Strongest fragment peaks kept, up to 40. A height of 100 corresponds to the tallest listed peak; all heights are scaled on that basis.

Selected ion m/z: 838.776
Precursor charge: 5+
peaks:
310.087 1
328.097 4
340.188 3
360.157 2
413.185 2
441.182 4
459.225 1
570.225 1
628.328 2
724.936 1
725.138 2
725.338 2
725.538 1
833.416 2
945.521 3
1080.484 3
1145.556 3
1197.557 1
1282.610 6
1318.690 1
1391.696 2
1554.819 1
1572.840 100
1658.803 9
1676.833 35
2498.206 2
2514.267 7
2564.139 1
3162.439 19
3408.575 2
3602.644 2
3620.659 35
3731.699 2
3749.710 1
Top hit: C[+39.9949]SPLEPDFVPDEKKPEC[+57.0215]GSWDVSHQPETADTAHGVER (40%) or other (60%)
Ions assigned:
y32+: 3620.66
y28+: 3162.44
y12+: 1282.61
b4+: 441.18
b3+: 328.10
int PLE: 340.19
int PDF: 360.16
y33-H2O+: 3731.70
y32-H2O+: 3602.64
a4+: 413.19
y30+: 3408.58
b3-H2O+: 310.09
int PDFV: 459.23
b5+: 570.23
y33+: 3749.71

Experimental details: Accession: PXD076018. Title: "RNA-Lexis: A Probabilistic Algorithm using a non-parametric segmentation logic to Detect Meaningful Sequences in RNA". The analysed material came from Homo sapiens. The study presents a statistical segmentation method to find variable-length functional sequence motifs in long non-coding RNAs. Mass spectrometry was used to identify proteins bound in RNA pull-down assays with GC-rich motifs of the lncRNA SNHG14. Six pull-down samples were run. Protease: trypsin. Acquisition was done on Orbitrap Exploris 480. The peak lists were processed by MaxQuant, which moves fragments of known charge to their 1+ m/z.